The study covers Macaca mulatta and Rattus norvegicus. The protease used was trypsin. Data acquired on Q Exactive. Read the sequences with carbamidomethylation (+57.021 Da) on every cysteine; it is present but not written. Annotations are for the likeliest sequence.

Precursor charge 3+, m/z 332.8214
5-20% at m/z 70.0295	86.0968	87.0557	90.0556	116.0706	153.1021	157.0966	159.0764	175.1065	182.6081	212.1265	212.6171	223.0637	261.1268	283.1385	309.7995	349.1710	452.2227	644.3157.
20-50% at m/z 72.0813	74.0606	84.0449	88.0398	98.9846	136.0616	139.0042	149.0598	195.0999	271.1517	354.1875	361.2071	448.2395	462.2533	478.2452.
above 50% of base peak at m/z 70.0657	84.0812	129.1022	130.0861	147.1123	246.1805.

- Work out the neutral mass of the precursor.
  The calculation (m/z − 1.00728) × 3 returns 995.442 Da.

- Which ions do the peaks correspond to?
  147.1123: y1 | 74.0606: y1^2 | 246.1805: y2 | 361.2071: y3 | 448.2395: y4 | 271.1517: b2 | 129.1022: y1-H2O | 130.0861: y1-NH3 | 354.1875: b3-H3PO4 | 87.0557: a1 | 70.0657: Imm-P | 72.0813: Imm-V | 84.0812: Imm-K-NH3 | 88.0398: Imm-D

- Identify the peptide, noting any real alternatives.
  NRT(ph)PSDVK 98%

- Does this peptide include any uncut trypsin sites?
  The sequence shows 1: after R2.

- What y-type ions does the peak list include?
  y1, y2, y3 and y4.

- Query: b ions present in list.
  b2.